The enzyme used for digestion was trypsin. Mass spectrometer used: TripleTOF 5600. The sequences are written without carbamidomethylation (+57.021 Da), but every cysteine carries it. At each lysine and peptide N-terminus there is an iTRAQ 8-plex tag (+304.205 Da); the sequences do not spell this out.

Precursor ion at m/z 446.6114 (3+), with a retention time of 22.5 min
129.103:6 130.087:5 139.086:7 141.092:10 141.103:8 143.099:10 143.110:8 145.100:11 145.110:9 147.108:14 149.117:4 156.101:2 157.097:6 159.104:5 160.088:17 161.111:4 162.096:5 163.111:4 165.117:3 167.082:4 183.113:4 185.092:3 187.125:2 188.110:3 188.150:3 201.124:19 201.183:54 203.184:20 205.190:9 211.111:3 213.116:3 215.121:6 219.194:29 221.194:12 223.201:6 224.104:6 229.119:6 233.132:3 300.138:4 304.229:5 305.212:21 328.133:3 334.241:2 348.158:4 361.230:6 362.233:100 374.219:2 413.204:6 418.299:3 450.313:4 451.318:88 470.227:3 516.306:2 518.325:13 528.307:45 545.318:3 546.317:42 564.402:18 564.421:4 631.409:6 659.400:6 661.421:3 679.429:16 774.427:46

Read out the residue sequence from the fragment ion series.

Converting the precursor at m/z 446.6114 (3+) to neutral mass gives 1336.812 Da.

y series from the C-terminal end, starting value H2O + H+ (19.018):
y1 451.318: +432.300 = K(+304.21)
y2 564.402: +113.084 = L/I
y3 679.429: +115.027 = D
Going from the last y ion to the whole peptide (MH+): 658.39 = a stretch that the mass alone does not identify

b series, N-terminal residue first, counted from a proton (1.007):
b1 362.233: +361.226 = G with the terminal +304.21
b3 546.317: +184.084 = a gap that may be P + S (this step gives no order)
b4 659.400: +113.083 = L/I
b5 774.427: +115.027 = D
The gap from the last b ion to the whole peptide (MH+, less water) is 545.38, which corresponds to a gap that may be K(+304.21) + L/I (this step gives no order)

Together the steps give G[gap 184.084]LDLK, with each open stretch written as its mass. Read L as L or I.

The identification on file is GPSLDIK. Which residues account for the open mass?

PS weighs 184.085, for the gap of 184.084.
The whole peptide comes to 1336.818 Da, against 1336.812 measured.

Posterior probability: 0.99
Fragment assignments: 362.233 = b1; 451.318 = y1; 774.427 = b5; 528.307 = b3-H2O; 546.317 = b3; 305.212 = whole tag; 201.124 = int. SL; 564.402 = y2; 679.429 = y3; 518.325 = a3; 631.409 = a4; 413.204 = int. PSLD; 157.097 = int. PS-CO; 659.400 = b4; 229.119 = int. LD; 167.082 = int. PS-H2O; 183.113 = int. SL-H2O; 185.092 = int. PS; 661.421 = y3-H2O; 334.241 = a1